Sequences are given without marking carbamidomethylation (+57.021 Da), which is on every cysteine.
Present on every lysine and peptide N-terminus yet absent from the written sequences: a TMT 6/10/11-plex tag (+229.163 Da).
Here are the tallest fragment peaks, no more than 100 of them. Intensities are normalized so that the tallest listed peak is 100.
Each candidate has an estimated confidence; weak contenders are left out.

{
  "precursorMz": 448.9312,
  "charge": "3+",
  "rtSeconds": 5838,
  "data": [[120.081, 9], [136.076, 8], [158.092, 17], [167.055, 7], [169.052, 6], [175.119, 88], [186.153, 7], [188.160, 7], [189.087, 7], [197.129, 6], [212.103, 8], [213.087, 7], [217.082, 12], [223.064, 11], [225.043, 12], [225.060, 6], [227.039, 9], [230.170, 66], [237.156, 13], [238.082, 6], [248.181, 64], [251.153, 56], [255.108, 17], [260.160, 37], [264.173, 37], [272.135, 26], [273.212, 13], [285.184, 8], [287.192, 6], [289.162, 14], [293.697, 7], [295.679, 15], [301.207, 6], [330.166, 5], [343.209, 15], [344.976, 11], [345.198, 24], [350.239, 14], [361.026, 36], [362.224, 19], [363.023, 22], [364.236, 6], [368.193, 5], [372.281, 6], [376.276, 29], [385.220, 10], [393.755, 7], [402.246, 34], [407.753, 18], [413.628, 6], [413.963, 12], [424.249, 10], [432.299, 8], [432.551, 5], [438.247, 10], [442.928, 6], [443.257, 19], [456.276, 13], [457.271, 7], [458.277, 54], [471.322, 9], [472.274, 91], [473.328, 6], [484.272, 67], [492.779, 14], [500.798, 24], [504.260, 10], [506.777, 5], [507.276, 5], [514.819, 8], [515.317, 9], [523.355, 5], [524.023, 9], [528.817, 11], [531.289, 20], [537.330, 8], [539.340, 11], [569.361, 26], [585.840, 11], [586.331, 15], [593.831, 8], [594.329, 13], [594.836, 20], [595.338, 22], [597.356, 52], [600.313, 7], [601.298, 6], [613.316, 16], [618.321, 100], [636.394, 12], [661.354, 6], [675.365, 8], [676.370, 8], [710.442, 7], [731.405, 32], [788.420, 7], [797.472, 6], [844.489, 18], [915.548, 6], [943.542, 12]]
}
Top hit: DRIISEINR (99%)
Chemical formula: C54[13C]4H102N17[15N]O18
Calculated mass: 1343.7724 Da
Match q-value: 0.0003
Taxon: Homo sapiens
Observed mass: 1343.772 Da
Assigned peaks: 618.321 = y5+, 472.274 = b6++, 175.119 = y1+, 484.272 = b2-NH3+, 230.170 = intact tag, 251.153 = b2++, 597.356 = b3-NH3+, 402.246 = y3+, 731.405 = y6+, 272.135 = y2-NH3+, 345.198 = b1+, 500.798 = y8++, 531.289 = y4+, 443.257 = precursor-NH3+++, 844.489 = y7+, 407.753 = b5++, 158.092 = y1-NH3+, 289.162 = y2+, 943.542 = b6+, 217.082 = internal SE, 528.817 = b7++, 585.840 = b8++, 385.220 = y3-NH3+, 600.313 = y5-H2O+, 710.442 = b4-NH3+, 189.087 = internal SE-CO, 442.928 = precursor-H2O+++, 364.236 = b4++, 601.298 = y5-NH3+, 915.548 = a6+, 797.472 = b5-NH3+, 330.166 = internal ISE

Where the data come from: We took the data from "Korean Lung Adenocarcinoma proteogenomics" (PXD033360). Species: Homo sapiens. Experimental condition: material: lung tissue; clinical group: never-smoker lung adenocarcinoma without EGFR or ALK alteration; extract: tryptic peptides, high-pH reversed-phase fraction, global proteome; fraction: 10. The proteins were cleaved with trypsin. MS2 spectra: HCD, acquired on Q Exactive.